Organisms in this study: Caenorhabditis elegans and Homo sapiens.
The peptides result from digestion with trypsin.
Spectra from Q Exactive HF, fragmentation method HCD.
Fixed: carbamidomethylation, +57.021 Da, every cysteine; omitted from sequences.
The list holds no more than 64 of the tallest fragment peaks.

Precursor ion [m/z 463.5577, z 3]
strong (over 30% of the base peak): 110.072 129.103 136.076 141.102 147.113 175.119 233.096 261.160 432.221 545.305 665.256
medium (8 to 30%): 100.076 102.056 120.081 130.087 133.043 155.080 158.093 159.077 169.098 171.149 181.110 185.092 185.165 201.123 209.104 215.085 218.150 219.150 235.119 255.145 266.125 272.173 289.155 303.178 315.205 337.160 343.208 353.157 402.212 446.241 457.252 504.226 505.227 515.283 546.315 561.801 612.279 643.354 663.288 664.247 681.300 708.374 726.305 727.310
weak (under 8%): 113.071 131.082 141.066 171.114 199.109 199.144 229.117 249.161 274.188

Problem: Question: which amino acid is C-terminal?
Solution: R (arginine).

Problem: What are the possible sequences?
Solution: AQHADSAYIEQR (prob. 0.99)

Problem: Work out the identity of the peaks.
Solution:
102.056: imm. E
110.072: imm. H
136.076: imm. Y
158.093: y(1)-NH3
175.119: y(1)
303.178: y(2)
337.160: b(3)
432.221: y(3)
545.305: y(4)
663.288: b(7)-H2O
681.300: b(7)
708.374: y(5)

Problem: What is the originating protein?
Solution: Spectrin beta chain (sma-1, G5EFW3, Caenorhabditis elegans), residues 1413 to 1424.

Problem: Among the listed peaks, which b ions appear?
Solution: b3 and b7.

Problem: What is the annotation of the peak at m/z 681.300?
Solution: m/z 681.300 is due to b(7), that is, the first 7 residues (AQHADSA), charge 1+.